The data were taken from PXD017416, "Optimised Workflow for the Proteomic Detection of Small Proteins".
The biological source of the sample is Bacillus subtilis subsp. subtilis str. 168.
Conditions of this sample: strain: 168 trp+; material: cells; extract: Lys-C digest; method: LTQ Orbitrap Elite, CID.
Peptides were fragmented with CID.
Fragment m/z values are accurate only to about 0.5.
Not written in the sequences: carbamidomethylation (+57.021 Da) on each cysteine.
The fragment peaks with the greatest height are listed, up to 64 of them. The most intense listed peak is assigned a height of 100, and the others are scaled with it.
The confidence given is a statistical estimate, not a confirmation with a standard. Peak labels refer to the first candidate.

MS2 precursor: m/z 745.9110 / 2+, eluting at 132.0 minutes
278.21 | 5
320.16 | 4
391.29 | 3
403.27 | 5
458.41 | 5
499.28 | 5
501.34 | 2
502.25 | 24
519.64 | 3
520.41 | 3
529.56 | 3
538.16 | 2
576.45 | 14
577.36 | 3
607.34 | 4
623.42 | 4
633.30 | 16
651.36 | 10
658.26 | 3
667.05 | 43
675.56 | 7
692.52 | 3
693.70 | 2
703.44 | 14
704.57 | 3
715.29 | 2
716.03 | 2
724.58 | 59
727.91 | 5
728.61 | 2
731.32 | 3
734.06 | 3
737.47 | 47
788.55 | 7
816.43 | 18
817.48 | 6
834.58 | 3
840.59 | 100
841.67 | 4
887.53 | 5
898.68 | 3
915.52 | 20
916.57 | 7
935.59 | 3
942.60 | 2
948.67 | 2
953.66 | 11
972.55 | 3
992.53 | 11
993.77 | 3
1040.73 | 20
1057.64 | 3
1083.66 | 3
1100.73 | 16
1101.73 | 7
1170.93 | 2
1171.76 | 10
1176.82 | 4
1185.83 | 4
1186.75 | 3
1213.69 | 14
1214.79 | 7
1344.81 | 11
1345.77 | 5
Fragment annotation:
278.21	y2 +MK
391.29	y3 +I
576.45	y5 +GQ
935.59	y8 +FLV
992.53	y9 +G
1176.82	y11 +AI
667.05	y12²⁺ +R
499.28	b4
703.44	b6 +GF
816.43	b7 +L
915.52	b8 +V
972.55	b9 +G
1100.73	b10 +Q
1213.69	b11 +I
1344.81	b12 +M
501.34	y4-H2O
502.25	y4-NH3
898.68	b8-NH3
1083.66	b10-NH3
577.36	y5 iso1
704.57	b6 iso1
817.48	b7 iso1
916.57	b8 iso1
1101.73	b10 iso1
1214.79	b11 iso1
1345.77	b12 iso1
Peptide call: [+43.0058]-DRAIGFLVGQIMK 0.80
Precursor neutral mass: 1489.807 Da